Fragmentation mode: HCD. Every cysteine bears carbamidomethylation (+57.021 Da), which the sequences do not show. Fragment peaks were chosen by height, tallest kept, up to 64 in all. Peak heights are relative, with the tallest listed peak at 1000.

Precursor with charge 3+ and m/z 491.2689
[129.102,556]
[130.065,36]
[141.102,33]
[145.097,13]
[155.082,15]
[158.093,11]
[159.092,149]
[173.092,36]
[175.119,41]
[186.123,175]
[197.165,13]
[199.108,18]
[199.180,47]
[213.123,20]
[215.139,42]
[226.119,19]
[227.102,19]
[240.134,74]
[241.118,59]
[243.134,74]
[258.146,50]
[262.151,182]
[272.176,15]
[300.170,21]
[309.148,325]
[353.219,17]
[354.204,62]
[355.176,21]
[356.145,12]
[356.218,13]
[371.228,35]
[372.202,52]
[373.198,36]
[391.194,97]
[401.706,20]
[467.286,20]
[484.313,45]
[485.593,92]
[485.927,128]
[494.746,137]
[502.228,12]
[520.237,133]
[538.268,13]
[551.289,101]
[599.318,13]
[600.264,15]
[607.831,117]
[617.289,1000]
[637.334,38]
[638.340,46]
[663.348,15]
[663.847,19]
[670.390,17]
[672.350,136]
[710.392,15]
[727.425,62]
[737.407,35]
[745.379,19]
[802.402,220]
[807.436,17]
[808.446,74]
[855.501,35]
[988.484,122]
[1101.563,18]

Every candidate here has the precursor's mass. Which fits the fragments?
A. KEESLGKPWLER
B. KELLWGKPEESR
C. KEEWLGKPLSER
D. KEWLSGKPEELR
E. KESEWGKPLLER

B, peptide KELLWGKPEESR.

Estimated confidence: high
Fragment matches: {"y1-NH3+": 158.093, "Imm-W": 159.092, "y1+": 175.119, "internal GK": 186.123, "internal PE-CO": 199.108, "internal EL-CO": 215.139, "internal PE": 227.102, "b2-H2O+": 240.134, "b2-NH3+": 241.118, "internal EL": 243.134, "b2+": 258.146, "y2+": 262.151, "internal LW-CO": 272.176, "internal LW": 300.170, "y5++": 309.148, "b3-H2O+": 353.219, "b3-NH3+": 354.204, "internal PEE": 356.145, "internal ELL": 356.218, "b3+": 371.228, "internal WGK": 372.202, "y6++": 373.198, "y3+": 391.194, "y7++": 401.706, "b4-NH3+": 467.286, "b4+": 484.313, "parent-NH3+++": 485.593, "parent-NH3+++ iso1": 485.927, "y8++": 494.746, "y4-H2O+": 502.228, "y4+": 520.237, "y9++": 551.289, "y10-NH3++": 599.318, "y5-NH3+": 600.264, "y10++": 607.831, "y5+": 617.289, "y11-H2O++": 663.348, "y11-H2O++ iso1": 663.847, "b5+": 670.390, "y11++": 672.350, "b6-NH3+": 710.392, "y6+": 745.379, "y7+": 802.402, "b7+": 855.501, "y8+": 988.484, "y9+": 1101.563}